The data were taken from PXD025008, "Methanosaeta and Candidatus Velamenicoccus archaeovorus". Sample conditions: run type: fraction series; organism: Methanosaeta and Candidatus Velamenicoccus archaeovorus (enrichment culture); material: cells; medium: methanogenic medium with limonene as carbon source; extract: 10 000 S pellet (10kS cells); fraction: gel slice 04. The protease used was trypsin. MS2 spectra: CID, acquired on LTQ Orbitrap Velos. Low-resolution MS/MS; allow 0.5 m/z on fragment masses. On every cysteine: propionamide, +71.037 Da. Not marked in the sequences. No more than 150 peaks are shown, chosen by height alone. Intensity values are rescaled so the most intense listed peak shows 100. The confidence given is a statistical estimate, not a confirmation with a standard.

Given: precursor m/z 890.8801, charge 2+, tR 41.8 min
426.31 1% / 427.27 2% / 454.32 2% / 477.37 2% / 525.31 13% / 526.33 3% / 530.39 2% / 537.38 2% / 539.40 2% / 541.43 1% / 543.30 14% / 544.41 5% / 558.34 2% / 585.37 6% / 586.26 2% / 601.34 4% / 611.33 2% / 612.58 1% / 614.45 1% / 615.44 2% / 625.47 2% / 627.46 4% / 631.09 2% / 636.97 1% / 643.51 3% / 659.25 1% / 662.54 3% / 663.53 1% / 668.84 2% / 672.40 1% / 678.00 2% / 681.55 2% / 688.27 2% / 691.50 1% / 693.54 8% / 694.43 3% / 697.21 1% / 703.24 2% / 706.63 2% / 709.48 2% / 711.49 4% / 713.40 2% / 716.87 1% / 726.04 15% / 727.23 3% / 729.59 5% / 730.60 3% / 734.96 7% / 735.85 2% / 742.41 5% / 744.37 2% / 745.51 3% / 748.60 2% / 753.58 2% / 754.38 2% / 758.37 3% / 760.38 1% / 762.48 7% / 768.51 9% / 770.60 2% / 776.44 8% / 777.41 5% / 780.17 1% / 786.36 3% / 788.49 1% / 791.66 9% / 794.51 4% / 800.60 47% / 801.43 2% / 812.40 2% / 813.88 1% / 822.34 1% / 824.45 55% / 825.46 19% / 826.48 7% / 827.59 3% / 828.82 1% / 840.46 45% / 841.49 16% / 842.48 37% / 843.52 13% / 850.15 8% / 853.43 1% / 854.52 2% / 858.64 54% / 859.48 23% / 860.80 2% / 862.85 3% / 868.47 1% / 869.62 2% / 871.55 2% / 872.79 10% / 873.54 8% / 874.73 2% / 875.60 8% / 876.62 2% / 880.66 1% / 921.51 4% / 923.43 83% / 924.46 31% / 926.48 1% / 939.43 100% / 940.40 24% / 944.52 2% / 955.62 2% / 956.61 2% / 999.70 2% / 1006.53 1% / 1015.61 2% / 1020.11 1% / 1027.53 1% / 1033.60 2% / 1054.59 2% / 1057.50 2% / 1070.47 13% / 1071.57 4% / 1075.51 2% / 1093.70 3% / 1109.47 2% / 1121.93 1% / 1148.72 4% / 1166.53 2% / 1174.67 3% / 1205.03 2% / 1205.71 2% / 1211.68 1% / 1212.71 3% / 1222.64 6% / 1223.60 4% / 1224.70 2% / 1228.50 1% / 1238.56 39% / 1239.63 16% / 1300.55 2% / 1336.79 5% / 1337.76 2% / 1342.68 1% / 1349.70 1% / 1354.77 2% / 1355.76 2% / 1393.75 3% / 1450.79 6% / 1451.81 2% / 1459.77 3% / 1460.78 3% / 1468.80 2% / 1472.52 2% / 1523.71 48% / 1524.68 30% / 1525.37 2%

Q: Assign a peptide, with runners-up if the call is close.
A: EKPGMPAM[Oxidation]PPGGGMGGMY (prob. 98%)

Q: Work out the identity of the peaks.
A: y_4 (427.27), y_10 (923.43), y_11 (1070.47), y_13 (1238.56), y_16 (1523.71), b_5 (543.30), b_7 (711.49), b_9 (955.62), b_13 (1223.60), b_14 (1354.77), b_17++ (800.60), b_5-H2O (525.31), b_7-H2O (693.54), b_8-H2O (840.46), b_15-H2O (1393.75), b_16-H2O++ (726.04), b_5 isotope (544.41), y_10 isotope (924.46), b_9 isotope (956.61), y_11 isotope (1071.57), b_13 isotope (1224.70), y_13 isotope (1239.63), b_14 isotope (1355.76), y_16 isotope (1524.68)

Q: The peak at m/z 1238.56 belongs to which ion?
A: mz=1238.56; ion=y_13; description=the last 13 residues (PAMPPGGGMGGMY), charge 1+

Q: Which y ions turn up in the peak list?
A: y4, y10, y11, y13 and y16.

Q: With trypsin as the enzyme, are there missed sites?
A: Missed cleavages: none.

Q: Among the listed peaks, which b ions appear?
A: b5, b7, b9, b13, b14 and b17.